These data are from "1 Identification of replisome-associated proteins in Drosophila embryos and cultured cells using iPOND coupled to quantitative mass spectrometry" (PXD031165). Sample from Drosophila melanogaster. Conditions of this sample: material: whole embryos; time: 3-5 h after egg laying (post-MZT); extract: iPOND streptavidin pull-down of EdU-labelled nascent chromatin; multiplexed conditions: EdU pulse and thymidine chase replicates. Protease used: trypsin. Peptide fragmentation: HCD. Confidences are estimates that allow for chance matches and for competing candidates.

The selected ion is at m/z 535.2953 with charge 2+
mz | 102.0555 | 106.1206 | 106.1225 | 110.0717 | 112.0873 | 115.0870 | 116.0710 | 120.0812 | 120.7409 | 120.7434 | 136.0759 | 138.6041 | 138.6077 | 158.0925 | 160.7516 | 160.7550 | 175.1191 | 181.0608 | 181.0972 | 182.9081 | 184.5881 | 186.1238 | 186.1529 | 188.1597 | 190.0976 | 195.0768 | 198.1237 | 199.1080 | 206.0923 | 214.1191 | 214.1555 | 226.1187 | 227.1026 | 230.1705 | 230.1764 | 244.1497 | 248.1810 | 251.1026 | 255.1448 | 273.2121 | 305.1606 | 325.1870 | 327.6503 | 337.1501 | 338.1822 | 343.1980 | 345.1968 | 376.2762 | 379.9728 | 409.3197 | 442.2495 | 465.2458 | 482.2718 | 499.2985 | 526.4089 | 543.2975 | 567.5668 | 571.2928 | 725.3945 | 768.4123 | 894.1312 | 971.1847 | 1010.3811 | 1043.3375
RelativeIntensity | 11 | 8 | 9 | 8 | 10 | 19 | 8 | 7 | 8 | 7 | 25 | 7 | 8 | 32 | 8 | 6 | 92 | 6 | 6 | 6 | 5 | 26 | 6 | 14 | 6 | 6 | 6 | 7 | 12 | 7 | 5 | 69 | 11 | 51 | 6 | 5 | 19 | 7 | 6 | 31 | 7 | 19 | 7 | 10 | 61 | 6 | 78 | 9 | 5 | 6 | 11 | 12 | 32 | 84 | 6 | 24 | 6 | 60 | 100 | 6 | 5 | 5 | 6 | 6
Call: (+229.16)-DPEPQVR (moderate)
Matched peaks: {"725.3945": "y6", "175.1191": "y1", "499.2985": "y4", "345.1968": "b1", "226.1187": "PQ internal", "571.2928": "b3", "230.1705": "tag ion", "482.2718": "y4-17", "158.0925": "y1-17", "543.2975": "a3", "325.1870": "PQV internal", "102.0555": "imm E", "442.2495": "b2", "227.1026": "PE internal", "112.0873": "imm R-17", "199.1080": "PE-28 internal", "198.1237": "PQ-28 internal"}